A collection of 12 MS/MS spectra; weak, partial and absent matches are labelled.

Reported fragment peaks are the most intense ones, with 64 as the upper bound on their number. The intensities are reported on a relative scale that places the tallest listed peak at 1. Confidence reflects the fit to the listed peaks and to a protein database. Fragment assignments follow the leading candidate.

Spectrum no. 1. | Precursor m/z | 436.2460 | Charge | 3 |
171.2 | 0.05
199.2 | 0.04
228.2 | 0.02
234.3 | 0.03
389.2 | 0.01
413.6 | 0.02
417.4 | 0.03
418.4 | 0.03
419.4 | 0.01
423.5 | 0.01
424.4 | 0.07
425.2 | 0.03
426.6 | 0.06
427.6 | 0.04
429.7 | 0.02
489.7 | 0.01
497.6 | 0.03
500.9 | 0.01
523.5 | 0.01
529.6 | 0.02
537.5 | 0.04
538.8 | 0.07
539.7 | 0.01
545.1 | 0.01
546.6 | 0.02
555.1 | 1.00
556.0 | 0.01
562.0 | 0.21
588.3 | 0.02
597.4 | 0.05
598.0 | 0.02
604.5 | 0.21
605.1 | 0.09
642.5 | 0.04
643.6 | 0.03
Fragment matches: y2 at 234.3; y9(2+) at 555.1; y10(2+) at 604.5; b2 at 199.2; b9(2+) at 537.5; a2 at 171.2
Possible sequences:
1. VVDFLIKEESK | 75%

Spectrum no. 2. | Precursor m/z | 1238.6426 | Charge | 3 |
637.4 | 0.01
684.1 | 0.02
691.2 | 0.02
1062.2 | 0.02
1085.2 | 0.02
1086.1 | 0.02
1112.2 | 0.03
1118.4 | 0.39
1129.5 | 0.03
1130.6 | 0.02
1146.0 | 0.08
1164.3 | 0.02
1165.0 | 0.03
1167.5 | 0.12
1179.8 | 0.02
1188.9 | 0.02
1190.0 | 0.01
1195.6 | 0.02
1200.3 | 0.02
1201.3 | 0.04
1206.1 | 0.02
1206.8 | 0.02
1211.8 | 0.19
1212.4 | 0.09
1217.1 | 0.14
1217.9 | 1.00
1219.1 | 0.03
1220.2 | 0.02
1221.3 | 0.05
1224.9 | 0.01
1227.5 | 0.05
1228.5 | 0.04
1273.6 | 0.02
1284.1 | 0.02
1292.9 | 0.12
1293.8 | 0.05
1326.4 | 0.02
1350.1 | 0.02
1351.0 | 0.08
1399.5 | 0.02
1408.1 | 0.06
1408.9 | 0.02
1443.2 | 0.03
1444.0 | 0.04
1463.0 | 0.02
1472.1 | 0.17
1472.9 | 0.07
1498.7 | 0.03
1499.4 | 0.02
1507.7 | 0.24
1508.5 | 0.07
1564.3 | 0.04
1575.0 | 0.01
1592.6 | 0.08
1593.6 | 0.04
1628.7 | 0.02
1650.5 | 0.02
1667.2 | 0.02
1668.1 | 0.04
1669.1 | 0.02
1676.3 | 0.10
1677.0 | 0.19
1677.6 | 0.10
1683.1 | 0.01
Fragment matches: y13 at 1273.6; y23(2+) at 1164.3; y25(2+) at 1292.9; y26(2+) at 1350.1; y27(2+) at 1408.1; y28(2+) at 1443.2; y29(2+) at 1472.1; y30(2+) at 1507.7; y32(2+) at 1592.6; y34(2+) at 1676.3; b24(2+) at 1221.3; b26(2+) at 1326.4; b24-H2O(2+) at 1212.4
Possible sequences:
1. NTM[Oxidation]PAGIAGADDEKASGIELIITRPLGGAQLTANFGK | 90%

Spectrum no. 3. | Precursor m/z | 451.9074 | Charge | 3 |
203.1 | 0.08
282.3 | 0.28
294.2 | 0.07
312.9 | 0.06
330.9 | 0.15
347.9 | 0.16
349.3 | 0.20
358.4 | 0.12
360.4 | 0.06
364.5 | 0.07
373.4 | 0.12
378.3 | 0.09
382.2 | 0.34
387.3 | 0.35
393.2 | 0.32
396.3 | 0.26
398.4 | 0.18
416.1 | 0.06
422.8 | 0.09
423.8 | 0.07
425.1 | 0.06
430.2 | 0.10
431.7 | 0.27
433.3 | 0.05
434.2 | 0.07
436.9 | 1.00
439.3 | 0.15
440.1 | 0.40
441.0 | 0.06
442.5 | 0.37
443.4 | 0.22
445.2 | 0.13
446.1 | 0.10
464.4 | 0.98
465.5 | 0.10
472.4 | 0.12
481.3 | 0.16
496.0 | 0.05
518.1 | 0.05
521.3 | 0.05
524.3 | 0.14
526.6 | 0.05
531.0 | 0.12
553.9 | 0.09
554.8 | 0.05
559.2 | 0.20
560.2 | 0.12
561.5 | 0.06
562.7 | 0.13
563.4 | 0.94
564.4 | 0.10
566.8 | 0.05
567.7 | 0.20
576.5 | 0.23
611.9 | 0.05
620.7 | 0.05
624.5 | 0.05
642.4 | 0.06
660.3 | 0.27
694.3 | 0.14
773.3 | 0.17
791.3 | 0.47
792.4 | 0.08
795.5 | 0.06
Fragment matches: y2 at 294.2; y3 at 393.2; y4 at 464.4; y5 at 563.4; y5(2+) at 282.3; y6 at 694.3; y6(2+) at 347.9; y7 at 795.5; y7(2+) at 398.4; y10(2+) at 576.5; b2 at 203.1; b4 at 430.2; b5 at 559.2; b6 at 660.3; b6(2+) at 330.9; b7 at 791.3; b7(2+) at 396.3; b9(2+) at 481.3; b10(2+) at 531.0; b7-H2O at 773.3; b7-H2O(2+) at 387.3; b8-H2O(2+) at 436.9; b9-H2O(2+) at 472.4; y4 M+1 at 465.5; y5 M+1 at 564.4; b7 M+1 at 792.4
Possible sequences:
1. SDKVETMVAVFK | 99%

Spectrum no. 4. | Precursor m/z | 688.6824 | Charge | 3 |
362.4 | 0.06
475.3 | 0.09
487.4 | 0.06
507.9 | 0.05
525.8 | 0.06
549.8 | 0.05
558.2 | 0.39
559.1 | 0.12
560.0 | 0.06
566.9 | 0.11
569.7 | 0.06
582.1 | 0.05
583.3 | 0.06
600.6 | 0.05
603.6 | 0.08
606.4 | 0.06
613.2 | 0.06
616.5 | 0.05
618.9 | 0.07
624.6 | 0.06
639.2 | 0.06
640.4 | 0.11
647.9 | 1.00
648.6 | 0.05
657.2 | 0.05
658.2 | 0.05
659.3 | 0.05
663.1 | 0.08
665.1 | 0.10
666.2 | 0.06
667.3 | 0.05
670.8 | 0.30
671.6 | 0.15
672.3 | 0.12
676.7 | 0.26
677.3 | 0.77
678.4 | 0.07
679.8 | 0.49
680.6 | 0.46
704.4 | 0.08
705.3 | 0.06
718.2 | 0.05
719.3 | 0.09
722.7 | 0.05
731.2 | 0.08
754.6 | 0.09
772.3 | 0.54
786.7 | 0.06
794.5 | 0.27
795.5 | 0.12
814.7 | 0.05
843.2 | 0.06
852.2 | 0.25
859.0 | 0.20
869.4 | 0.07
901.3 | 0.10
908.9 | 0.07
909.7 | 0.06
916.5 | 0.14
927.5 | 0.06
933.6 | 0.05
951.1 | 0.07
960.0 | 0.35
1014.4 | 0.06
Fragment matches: y4 at 475.3; y6 at 704.4; y9(2+) at 525.8; b8 at 927.5; b9 at 1014.4; b9(2+) at 507.9; b10(2+) at 558.2; b15(2+) at 852.2; b16(2+) at 908.9; b17(2+) at 960.0
Possible sequences:
1. KLDNLDDISTNMTQINTK | 98%

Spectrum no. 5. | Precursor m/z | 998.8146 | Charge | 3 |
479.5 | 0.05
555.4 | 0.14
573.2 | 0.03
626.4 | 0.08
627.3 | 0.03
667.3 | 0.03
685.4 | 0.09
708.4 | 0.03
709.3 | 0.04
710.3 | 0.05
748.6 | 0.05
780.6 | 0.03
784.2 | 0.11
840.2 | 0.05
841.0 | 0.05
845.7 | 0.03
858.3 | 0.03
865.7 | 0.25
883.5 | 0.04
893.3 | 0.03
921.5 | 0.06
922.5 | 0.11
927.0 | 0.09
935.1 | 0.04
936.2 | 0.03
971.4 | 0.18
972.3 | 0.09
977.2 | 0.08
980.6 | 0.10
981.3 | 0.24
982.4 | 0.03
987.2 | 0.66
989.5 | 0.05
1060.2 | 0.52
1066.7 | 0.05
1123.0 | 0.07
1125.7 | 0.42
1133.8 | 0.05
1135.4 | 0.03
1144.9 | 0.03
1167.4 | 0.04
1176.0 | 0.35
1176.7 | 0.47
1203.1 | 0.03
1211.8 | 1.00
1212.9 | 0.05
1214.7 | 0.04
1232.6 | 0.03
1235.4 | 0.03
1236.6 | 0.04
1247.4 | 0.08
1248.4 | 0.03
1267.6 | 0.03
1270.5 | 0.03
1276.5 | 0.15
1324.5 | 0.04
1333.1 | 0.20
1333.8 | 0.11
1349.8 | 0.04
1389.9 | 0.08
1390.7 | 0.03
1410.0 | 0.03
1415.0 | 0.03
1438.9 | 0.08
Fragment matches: y6 at 685.4; y13(2+) at 748.6; y14(2+) at 784.2; y15(2+) at 865.7; y18(2+) at 1060.2; y19(2+) at 1125.7; y20(2+) at 1176.0; y21(2+) at 1211.8; y22(2+) at 1276.5; y23(2+) at 1333.1; y24(2+) at 1389.9; y24(3+) at 927.0; b5 at 573.2; b9 at 989.5; b6-H2O at 626.4; b8-H2O at 858.3; b9-H2O at 971.4; b9-H2O M+1 at 972.3
Possible sequences:
1. ESINEATMLYLYAYDM[Oxidation]LGSKPENLGR | 99%

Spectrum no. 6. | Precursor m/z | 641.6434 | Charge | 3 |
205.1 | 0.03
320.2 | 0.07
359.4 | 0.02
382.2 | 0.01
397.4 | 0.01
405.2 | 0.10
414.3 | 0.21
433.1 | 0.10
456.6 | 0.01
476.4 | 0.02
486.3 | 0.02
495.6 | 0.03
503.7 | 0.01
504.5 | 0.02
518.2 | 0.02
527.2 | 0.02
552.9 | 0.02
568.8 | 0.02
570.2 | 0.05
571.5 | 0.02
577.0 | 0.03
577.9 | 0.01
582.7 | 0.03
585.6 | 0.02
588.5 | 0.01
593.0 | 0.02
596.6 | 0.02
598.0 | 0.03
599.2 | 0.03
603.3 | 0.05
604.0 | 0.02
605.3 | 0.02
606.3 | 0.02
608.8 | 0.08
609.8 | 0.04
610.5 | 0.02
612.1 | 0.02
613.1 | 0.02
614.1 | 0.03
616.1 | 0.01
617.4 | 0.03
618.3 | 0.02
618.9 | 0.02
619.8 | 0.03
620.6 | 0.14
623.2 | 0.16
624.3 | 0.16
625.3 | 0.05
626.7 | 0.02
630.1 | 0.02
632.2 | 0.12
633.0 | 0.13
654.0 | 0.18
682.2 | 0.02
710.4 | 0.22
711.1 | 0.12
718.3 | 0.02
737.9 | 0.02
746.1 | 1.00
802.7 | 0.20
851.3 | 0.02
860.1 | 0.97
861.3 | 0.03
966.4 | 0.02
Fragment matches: y11(2+) at 603.3; y12(2+) at 654.0; y13(2+) at 710.4; y14(2+) at 746.1; y15(2+) at 802.7; y16(2+) at 860.1; b2 at 205.1; b3 at 320.2; b4 at 433.1; b6 at 617.4; a4 at 405.2; b6 M+1 at 618.3
Possible sequences:
1. GM[Oxidation]DIAITTSAQNNEDAKK | 90%

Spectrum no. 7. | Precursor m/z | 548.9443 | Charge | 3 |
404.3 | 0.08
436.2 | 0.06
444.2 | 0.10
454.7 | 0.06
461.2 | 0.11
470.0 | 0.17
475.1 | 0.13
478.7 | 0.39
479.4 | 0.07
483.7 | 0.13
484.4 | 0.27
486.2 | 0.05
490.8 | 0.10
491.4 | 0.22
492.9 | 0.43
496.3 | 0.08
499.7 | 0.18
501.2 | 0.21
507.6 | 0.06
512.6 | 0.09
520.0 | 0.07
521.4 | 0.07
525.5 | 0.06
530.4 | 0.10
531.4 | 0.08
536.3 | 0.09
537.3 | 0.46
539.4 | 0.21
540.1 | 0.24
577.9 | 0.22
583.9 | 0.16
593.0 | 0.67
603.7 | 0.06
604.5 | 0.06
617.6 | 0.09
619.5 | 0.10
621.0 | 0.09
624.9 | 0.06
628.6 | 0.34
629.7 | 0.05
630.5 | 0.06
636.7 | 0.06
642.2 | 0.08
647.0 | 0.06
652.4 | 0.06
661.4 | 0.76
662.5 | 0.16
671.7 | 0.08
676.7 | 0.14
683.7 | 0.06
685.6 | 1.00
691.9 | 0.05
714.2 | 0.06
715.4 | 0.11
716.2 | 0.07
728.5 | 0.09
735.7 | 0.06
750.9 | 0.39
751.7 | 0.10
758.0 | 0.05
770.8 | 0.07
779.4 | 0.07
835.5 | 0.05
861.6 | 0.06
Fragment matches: y4 at 404.3; y5 at 491.4; y6 at 604.5; y7 at 661.4; y9 at 861.6; y10(2+) at 499.7; y11(2+) at 593.0; y12(2+) at 628.6; y13(2+) at 685.6; y14(2+) at 750.9; y15(2+) at 779.4; b5 at 461.2; b8(2+) at 436.2; b9(2+) at 492.9; b10(2+) at 521.4; b11(2+) at 577.9; b13(2+) at 671.7; b5-NH3 at 444.2; y7 M+1 at 662.5
Possible sequences:
1. SGMNAWHSLGLSTVGK | 99%

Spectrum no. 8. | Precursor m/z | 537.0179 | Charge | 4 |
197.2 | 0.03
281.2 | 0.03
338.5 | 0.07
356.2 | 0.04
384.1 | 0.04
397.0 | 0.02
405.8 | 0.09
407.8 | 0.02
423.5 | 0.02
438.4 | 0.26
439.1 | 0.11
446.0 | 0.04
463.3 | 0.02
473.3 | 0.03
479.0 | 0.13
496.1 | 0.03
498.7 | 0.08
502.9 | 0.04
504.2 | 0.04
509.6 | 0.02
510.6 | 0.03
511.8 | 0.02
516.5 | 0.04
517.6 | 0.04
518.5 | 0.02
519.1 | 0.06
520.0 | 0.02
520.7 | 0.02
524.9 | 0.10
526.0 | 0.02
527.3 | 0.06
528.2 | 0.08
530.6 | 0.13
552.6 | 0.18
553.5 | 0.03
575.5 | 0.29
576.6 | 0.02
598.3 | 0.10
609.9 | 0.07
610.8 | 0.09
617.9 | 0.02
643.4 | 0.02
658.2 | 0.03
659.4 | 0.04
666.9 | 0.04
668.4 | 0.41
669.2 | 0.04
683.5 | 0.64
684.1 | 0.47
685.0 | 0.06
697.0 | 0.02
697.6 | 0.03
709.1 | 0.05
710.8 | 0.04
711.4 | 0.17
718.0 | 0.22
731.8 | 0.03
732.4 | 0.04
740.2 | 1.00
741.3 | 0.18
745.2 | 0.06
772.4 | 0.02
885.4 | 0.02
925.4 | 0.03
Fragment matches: y4 at 473.3; y6 at 643.4; y10(2+) at 575.5; y11(2+) at 610.8; y12(2+) at 668.4; y13(2+) at 718.0; y13(3+) at 479.0; b5 at 598.3; b6 at 711.4; b7(2+) at 405.8; b8 at 925.4; a2 at 197.2
Possible sequences:
1. HSMELLVDAPM[Oxidation]DM[Oxidation]GLGIKR | 90%

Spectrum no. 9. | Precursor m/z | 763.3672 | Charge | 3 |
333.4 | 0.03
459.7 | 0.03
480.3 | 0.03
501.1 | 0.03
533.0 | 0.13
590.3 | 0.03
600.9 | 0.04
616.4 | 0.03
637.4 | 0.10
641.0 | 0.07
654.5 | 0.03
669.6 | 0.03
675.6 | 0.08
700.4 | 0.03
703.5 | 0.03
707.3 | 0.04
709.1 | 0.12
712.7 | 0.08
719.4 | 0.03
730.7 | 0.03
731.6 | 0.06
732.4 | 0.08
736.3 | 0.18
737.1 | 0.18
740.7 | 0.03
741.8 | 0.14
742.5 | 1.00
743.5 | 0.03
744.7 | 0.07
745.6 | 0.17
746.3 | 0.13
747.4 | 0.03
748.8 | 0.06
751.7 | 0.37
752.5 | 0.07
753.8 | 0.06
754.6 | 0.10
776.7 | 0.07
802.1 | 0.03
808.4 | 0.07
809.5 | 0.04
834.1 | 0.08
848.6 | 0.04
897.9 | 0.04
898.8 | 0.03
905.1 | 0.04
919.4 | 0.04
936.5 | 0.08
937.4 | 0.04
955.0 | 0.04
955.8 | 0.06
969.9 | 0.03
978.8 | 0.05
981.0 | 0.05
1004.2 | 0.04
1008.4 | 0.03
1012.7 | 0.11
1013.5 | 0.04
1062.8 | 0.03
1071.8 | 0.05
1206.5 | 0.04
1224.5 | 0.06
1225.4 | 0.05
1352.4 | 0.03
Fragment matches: y3 at 480.3; y5 at 707.3; y6 at 808.4; y7 at 936.5; y8(2+) at 533.0; y9(2+) at 590.3; y10(2+) at 641.0; y14(2+) at 834.1; y16(2+) at 955.0; y16(3+) at 637.4; y17(2+) at 1012.7; b6 at 737.1; b9 at 1008.4; b11 at 1224.5; b15(2+) at 848.6; b16(2+) at 905.1; y7-NH3 at 919.4; b11-H2O at 1206.5; y6 M+1 at 809.5; y7 M+1 at 937.4; b11 M+1 at 1225.4
Possible sequences:
1. YTDNKDGTITDKQTNLM[Oxidation]WK | 99%

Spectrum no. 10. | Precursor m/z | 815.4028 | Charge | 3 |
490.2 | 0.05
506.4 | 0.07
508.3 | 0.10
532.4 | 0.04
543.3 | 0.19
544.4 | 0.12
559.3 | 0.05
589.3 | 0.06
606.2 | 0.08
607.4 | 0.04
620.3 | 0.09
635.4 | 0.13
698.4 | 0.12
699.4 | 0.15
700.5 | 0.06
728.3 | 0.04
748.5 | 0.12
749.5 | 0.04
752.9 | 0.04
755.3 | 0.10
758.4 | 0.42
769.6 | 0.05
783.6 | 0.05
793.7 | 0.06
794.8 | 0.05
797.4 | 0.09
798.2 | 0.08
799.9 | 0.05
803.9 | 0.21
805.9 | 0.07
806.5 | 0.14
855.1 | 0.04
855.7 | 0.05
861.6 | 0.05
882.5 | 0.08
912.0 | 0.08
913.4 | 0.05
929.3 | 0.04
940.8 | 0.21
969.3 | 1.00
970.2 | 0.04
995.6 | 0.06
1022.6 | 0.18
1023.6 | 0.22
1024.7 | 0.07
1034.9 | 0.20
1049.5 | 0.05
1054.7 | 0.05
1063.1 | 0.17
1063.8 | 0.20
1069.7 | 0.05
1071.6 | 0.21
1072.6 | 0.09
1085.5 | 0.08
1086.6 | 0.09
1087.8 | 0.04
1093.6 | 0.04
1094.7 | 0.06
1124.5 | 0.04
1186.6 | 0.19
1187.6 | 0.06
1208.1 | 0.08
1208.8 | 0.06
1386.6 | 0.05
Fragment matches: y5 at 532.4; y11(2+) at 620.3; y13(2+) at 698.4; y14(2+) at 755.3; y16(2+) at 855.1; y17(2+) at 912.0; y18(2+) at 940.8; y19(2+) at 969.3; y20(2+) at 1034.9; y21(2+) at 1063.1; y22(3+) at 758.4; b5 at 508.3; y10-NH3 at 1085.5; b5-H2O at 490.2
Possible sequences:
1. GDFGMGGNSIIGVHDINLDGQSIK | 90%

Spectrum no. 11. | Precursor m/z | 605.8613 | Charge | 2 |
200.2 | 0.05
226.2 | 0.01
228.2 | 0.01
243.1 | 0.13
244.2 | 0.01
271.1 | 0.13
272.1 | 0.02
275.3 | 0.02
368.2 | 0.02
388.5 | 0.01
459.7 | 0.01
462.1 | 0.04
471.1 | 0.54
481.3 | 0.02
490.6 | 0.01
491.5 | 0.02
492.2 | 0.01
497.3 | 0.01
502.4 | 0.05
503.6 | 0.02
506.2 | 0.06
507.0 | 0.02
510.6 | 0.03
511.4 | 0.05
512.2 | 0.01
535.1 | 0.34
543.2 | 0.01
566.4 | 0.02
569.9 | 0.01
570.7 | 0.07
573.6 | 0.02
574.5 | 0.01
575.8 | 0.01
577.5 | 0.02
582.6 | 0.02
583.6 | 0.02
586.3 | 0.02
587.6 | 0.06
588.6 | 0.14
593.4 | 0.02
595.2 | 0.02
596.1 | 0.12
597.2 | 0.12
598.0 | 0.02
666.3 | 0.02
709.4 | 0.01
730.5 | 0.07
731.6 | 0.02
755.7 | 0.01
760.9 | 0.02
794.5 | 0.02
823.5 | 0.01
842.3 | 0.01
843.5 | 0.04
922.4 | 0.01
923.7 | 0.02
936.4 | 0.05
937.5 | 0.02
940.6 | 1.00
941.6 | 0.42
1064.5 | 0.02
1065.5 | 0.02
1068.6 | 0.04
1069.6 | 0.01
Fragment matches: y4 at 502.4; y6 at 730.5; y7 at 843.5; y8 at 940.6; y8(2+) at 471.1; y9(2+) at 506.2; y10 at 1068.6; y10(2+) at 535.1; b3 at 200.2; b4 at 271.1; b6 at 481.3; b10 at 936.4; a4 at 243.1; p-H2O(2+) at 597.2; y4 M+1 at 503.6; y6 M+1 at 731.6; b10 M+1 at 937.5; y8 M+1 at 941.6; y10 M+1 at 1069.6
Possible sequences:
1. AAGAPIEVNIKK | 99%

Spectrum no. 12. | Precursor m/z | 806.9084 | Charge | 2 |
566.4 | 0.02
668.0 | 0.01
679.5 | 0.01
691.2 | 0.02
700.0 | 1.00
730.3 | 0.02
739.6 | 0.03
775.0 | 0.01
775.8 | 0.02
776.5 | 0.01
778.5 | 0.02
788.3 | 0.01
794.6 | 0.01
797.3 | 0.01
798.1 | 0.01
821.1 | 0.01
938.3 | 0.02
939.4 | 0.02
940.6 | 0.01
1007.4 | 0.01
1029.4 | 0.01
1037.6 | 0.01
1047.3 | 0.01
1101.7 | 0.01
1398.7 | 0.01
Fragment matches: y5 at 566.4; y12(2+) at 700.0
Possible sequences:
1. TLPM[Oxidation]FNDVLNFASK | 90%

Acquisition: The study's record names Bathymodiolus thermophilus and Bathymodiolus azoricus. enzyme=trypsin. The fragment scans are low resolution (about ±0.5 m/z).